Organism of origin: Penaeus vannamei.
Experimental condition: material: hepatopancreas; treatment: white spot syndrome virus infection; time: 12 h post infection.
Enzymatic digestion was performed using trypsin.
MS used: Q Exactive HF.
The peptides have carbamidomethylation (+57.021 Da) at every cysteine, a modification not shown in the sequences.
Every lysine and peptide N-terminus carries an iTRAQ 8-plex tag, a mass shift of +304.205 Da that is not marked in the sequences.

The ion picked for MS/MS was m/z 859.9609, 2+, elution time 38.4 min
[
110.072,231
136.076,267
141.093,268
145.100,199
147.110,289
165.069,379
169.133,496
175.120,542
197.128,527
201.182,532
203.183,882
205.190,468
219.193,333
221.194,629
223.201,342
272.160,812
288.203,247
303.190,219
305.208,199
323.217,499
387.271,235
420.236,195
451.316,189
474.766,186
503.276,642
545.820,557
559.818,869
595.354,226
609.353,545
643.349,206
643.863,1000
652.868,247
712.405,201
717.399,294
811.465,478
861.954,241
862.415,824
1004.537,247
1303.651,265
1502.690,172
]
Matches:
* PGEQVFNPIEER [0.50]
Fragment annotation:
175.12,y1
643.35,y5